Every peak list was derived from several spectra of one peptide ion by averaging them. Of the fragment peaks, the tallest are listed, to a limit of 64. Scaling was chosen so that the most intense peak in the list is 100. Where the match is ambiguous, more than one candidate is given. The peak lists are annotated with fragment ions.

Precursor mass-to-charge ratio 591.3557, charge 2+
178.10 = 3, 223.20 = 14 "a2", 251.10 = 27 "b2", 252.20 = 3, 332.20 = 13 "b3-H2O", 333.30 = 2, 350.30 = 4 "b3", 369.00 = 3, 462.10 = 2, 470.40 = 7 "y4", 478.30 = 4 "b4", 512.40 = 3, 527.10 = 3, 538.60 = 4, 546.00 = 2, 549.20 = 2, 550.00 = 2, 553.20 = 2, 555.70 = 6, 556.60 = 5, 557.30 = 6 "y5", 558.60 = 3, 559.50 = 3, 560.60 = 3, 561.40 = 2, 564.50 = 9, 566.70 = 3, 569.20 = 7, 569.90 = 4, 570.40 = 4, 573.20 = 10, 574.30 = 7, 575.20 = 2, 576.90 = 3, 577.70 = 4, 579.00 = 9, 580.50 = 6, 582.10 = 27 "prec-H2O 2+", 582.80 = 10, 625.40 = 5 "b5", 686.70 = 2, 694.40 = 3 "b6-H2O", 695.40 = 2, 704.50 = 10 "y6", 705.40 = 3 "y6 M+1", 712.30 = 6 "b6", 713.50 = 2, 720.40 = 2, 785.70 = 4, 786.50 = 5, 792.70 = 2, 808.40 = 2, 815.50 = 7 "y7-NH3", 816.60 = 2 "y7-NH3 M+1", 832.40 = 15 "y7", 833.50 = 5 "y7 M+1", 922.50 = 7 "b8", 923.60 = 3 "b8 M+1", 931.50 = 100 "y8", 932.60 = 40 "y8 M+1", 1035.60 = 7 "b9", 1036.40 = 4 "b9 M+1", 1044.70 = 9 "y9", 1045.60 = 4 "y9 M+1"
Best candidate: HIVQFSPLIK - 0.99
Monoisotopic mass: 1180.6968 Da
Bond coverage: 8 of 9
Order not shown by the fragments: P7-L8

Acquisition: Source organism: Schizosaccharomyces pombe. Fragmentation technique: CID. Fragment masses are of low resolution, good to about 0.5 m/z.